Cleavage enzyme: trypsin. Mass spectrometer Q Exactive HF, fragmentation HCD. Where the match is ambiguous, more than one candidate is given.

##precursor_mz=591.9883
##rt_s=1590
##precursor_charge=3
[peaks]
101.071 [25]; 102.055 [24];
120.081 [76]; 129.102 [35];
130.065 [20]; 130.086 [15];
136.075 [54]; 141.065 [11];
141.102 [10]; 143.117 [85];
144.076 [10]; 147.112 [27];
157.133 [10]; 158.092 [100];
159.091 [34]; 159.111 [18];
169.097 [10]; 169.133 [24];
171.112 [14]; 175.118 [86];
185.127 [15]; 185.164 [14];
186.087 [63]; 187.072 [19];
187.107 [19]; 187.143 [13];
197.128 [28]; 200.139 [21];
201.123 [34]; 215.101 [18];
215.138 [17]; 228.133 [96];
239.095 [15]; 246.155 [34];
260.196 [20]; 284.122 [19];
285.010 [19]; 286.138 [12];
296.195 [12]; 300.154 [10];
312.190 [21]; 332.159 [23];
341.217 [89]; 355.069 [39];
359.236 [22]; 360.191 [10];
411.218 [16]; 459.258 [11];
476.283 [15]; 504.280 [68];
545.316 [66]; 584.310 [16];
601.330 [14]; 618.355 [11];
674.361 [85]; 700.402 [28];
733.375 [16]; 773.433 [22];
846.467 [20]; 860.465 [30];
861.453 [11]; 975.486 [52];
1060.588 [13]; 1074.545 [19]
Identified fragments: y1 175.12, y2 246.16, y3 359.24, y4 545.32, y5 674.36, y6 773.43, y7 860.47, y8 975.49, y9 1074.55, b1 171.11, b2 228.13, b3 341.22, b4 504.28, b5 601.33, b6 700.40, y1-NH3 158.09, a1 143.12, a2 200.14, a4 476.28, internal IA-CO 157.13, internal SV-CO 159.11, internal SV-H2O 169.10, internal PV-CO 169.13, internal IA 185.13, internal SV 187.11, internal PV 197.13, internal VD 215.10, internal PVV 296.20, internal YPV 360.19, internal YPVV 459.26, imm(E) 102.06, imm(Y) 136.08, imm(W) 159.09
Likeliest peptide: [Carbamidomethyl]-LGLYPVVDSVEWIAR
How sure: 90%
Modified residues: carbamidomethylation on the N-terminus | Monoisotopic mass: 1772.9461 Da | Share of listed intensity explained: 65% | Cleavages seen: 14 of 14